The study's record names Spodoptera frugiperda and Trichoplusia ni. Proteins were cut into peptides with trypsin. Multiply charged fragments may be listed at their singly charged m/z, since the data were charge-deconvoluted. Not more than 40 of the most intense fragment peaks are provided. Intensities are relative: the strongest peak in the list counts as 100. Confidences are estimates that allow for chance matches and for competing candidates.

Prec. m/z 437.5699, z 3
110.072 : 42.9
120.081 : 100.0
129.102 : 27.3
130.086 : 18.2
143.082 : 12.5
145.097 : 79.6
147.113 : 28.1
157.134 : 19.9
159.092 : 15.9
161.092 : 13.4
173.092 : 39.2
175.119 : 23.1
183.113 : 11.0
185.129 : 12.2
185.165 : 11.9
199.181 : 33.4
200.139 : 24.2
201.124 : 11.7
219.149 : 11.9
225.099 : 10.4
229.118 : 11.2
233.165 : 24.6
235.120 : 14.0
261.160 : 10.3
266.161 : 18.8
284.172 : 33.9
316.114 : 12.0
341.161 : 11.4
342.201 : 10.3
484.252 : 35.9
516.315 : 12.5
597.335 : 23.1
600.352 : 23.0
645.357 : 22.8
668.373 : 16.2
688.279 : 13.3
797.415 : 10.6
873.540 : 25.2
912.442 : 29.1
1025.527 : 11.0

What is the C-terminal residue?
K, that is, lysine.

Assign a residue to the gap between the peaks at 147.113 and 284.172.
For a gap of 137.059, the match is histidine (H), with residue mass 137.059.

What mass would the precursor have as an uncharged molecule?
Evaluating 3 × (m/z − 1.00728) gives 1309.688 Da.

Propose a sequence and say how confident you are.
TALLDEAIAEHK, probability 99%

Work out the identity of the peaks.
147.113 -> y1 +K; 284.172 -> y2 +H; 484.252 -> y4 +AE; 597.335 -> y5 +I; 668.373 -> y6 +A; 797.415 -> y7 +E; 912.442 -> y8 +D; 1025.527 -> y9 +L; 173.092 -> b2 +TA; 129.102 -> y1-H2O; 130.086 -> y1-NH3; 266.161 -> y2-H2O; 145.097 -> a2; 157.134 -> int(AL-CO); 185.129 -> int(AL); 201.124 -> int(LD-CO); 229.118 -> int(LD); 316.114 -> int(DEA); 342.201 -> int(LLD); 110.072 -> H immonium

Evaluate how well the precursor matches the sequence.
Computed m/z 437.5699, giving +0.1 ppm error.

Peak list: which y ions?
y1, y2, y4, y5, y6, y7, y8 and y9.

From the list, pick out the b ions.
b2.

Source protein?
Spectrin beta chain, non-erythrocytic 1 (LOC118278469, A0A9R0E5Y1, Spodoptera frugiperda), residues 2590 to 2601 (not unique: other genes encoding it, 3).